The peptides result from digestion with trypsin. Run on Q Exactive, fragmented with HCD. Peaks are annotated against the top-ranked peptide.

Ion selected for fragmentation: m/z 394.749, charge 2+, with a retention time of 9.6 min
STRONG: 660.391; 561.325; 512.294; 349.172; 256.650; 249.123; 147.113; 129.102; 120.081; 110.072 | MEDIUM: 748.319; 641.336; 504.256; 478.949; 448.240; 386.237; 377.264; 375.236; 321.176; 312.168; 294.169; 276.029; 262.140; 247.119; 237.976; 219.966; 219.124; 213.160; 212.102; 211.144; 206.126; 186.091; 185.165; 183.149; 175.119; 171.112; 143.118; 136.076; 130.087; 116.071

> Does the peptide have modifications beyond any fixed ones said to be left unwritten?
No, none.

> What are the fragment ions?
{"y1 +K": 147.113, "y2 +D": 262.140, "y3 +S": 349.172, "y4 +V": 448.240, "y5 +L": 561.325, "y6 +V": 660.391, "y1-H2O": 129.102, "y1-NH3": 130.087, "b2-NH3": 211.144, "parent-NH3++": 386.237}

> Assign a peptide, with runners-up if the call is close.
KVLVSDK [very strong, 99%]

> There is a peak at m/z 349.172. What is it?
m/z 349.172 is due to y3, that is, the last 3 residues (SDK), charge 1+.

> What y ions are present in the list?
y1, y2, y3, y4, y5 and y6.